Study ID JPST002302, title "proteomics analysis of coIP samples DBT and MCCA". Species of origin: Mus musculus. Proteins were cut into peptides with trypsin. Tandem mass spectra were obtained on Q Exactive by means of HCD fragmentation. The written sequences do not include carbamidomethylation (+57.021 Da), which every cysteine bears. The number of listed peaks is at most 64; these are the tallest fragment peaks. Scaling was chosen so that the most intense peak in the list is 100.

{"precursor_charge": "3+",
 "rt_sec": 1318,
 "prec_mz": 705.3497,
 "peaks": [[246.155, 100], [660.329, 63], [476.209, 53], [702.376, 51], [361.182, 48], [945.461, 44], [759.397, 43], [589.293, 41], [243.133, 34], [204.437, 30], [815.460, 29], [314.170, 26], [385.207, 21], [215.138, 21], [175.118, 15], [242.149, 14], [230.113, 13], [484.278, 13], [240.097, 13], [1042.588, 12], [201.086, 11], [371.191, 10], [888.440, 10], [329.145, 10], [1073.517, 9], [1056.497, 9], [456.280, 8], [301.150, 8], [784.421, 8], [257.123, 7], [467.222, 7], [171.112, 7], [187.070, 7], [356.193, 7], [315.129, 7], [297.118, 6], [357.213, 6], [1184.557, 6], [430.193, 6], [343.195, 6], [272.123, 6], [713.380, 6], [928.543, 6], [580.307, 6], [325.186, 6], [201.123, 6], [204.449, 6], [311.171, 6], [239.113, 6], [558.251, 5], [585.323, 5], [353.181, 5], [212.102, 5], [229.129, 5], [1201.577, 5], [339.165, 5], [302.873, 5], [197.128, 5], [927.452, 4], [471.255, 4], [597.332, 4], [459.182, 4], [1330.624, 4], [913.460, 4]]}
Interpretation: LEAAVTQAEQQGEVALN[+0.9840]DAR
Certainty: 99%
Mods: deamidation on N17; Molecular formula: C87H144N26O35; Theoretical neutral mass: 2113.0287 Da; Precursor error: -0.7 ppm; Share of listed intensity explained: 78%; Bonds covered: 18 of 19; Neutral mass: 2113.027 Da
Assignments: {"y2": 246.155, "y6": 660.329, "y4": 476.209, "y3": 361.182, "y9": 945.461, "y7": 759.397, "y5": 589.293, "b2": 243.133, "b3": 314.170, "b4": 385.207, "a2": 215.138, "y1": 175.118, "AAV internal": 242.149, "TQ internal": 230.113, "b5": 484.278, "EA internal": 201.086, "EAAV internal": 371.191, "y8": 888.440, "QAE internal": 329.145, "y10": 1073.517, "y10-NH3": 1056.497, "a5": 456.280, "TQA internal": 301.150, "b8": 784.421, "QQ internal": 257.123, "AV internal": 171.112, "GE internal": 187.070, "QGE internal": 315.129, "QGE-H2O internal": 297.118, "a4": 357.213, "y11-NH3": 1184.557, "TQAE internal": 430.193, "AAVT internal": 343.195, "EAA internal": 272.123, "b7": 713.380, "VT internal": 201.123, "b6": 585.323, "TQ-H2O internal": 212.102, "y2-NH3": 229.129, "y11": 1201.577, "y9-H2O": 927.452, "y4-NH3": 459.182, "y12": 1330.624, "b9": 913.460}